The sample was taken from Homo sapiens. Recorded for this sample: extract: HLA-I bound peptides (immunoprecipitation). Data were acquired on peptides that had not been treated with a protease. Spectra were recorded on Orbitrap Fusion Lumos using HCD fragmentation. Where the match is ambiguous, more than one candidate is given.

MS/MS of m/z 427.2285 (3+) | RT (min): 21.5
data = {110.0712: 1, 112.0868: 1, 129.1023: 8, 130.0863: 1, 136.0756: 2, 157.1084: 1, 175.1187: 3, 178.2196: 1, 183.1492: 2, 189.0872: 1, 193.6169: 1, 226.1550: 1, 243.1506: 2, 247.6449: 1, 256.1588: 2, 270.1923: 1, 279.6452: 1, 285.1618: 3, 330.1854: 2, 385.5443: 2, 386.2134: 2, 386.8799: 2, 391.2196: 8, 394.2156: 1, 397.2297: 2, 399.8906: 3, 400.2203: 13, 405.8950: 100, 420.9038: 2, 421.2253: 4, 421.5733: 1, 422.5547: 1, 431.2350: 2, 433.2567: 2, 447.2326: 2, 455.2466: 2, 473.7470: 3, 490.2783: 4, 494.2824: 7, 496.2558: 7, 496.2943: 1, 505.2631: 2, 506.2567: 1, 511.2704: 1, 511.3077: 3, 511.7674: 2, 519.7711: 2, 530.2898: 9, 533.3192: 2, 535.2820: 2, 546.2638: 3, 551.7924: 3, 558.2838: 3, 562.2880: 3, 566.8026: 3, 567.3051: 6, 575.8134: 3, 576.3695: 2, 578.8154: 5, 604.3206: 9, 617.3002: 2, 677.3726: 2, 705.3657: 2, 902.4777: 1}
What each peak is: 175.1187 -> y1 +R; 562.2880 -> y9++; 270.1923 -> b2 +RL; 433.2567 -> b3 +Y; 490.2783 -> b4 +G; 604.3206 -> b5 +N; 705.3657 -> b6 +T; 157.1084 -> y1-H2O; 511.3077 -> y4-CH4SO; 558.2838 -> y4-NH3; 279.6452 -> y4-NH3++; 530.2898 -> y9-CH4SO++; 677.3726 -> a6; 405.8950 -> p-CH4SO+++; 421.2253 -> p-H2O+++; 112.0868 -> imm. R-NH3; 136.0756 -> imm. Y
Suggested sequence: RLYGNTPM[Oxidation]RR [probable]
Molecular formula: C53H90N20O15S
Error: +1.7 ppm
Explained intensity: 54%
Backbone bonds with an ion: 7 of 9
From protein: Bridge-like lipid transfer protein family member 2 (BLTP2, Q14667)
Measured neutral mass: 1278.664 Da
Residues the ladder does not order: P7-R9